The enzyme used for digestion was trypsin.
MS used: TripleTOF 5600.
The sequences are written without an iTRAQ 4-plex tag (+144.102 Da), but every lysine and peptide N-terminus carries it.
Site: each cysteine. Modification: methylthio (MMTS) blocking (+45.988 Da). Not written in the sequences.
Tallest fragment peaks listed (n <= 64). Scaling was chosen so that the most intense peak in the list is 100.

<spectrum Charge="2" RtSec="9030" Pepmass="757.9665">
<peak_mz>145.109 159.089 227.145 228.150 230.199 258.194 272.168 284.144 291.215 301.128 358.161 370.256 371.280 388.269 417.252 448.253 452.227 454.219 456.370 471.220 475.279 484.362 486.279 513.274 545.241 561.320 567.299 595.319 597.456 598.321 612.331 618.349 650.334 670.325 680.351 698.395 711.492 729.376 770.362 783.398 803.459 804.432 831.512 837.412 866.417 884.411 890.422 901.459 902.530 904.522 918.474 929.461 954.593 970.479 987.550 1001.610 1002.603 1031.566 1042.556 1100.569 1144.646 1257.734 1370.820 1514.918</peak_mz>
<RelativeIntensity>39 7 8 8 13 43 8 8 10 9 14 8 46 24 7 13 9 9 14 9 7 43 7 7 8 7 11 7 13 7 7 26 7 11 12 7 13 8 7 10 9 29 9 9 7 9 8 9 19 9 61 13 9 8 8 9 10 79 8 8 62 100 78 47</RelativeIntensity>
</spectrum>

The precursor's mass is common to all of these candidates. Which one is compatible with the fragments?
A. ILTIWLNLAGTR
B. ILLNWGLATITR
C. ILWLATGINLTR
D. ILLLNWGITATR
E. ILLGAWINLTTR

ILLLNWGITATR, candidate D.

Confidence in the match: 0.99
Ion assignments: 145.109: intact tag, 159.089: immonium W, 230.199: a1, 258.194: b1, 301.128: internal-NW, 371.280: b2, 448.253: y4, 456.370: a3, 484.362: b3, 597.456: b4, 711.492: b5, 804.432: y7, 901.459: y8-NH3, 918.474: y8, 954.593: b7, 1031.566: y9, 1144.646: y10, 1257.734: y11, 1514.918: precursor